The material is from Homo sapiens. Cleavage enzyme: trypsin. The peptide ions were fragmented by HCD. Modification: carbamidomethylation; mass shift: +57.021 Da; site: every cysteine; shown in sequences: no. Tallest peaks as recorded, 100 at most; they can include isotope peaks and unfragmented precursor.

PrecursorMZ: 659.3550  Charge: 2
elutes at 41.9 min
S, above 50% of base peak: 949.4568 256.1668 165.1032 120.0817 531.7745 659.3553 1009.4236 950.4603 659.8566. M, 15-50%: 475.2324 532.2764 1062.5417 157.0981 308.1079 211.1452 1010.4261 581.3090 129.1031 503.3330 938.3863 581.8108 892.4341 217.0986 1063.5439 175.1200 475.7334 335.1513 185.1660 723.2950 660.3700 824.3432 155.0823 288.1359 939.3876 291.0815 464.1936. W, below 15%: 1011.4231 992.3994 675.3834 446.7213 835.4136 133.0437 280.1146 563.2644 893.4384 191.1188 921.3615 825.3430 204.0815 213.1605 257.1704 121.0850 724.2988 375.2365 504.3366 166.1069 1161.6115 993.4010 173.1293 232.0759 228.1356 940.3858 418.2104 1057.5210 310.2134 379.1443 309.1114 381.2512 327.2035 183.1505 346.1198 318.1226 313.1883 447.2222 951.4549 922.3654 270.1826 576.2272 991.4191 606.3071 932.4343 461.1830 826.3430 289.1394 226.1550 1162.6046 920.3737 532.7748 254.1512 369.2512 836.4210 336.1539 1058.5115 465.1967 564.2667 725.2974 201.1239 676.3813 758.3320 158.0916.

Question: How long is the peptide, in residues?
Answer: Length: 13 residues.

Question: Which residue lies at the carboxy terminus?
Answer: R, that is, arginine.

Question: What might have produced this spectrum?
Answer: GVVLGGCGDKSIR
Confidence in the match: secure, 99%

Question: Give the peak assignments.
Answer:
mz,ion
129.1031,a2
133.0437,imm(C(cam))
157.0981,b2
158.0916,y1-NH3
173.1293,SI-CO internal
175.1200,y1
185.1660,VL-CO internal
201.1239,SI internal
213.1605,VL internal
228.1356,LGG internal
256.1668,b3
257.1704,b3 13C
270.1826,VLG internal
327.2035,VLGG internal
369.2512,b4
375.2365,y3
418.2104,y7++
446.7213,y8++
447.2222,y8++ 13C
461.1830,CGDK internal
475.2324,y9++
475.7334,y9++ 13C
503.3330,y4
504.3366,y4 13C
531.7745,y10++
532.2764,y10++ 13C
532.7748,y10++ 13C2
581.3090,y11++
581.8108,y11++ 13C
659.3553,precursor++
659.8566,precursor++ 13C
675.3834,y6
676.3813,y6 13C
835.4136,y7
836.4210,y7 13C
892.4341,y8
893.4384,y8 13C
932.4343,y9-NH3
949.4568,y9
950.4603,y9 13C
1062.5417,y10
1063.5439,y10 13C
1161.6115,y11
1162.6046,y11 13C

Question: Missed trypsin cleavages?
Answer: 1, located after K10.

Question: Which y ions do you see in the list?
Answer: y1, y3, y4, y6, y7, y8, y9, y10 and y11.

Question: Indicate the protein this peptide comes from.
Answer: 4-aminobutyrate aminotransferase, mitochondrial (ABAT, P80404), residues 461 to 473.

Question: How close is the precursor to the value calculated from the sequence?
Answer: The computed m/z is 659.3508; the error is therefore +6.4 ppm.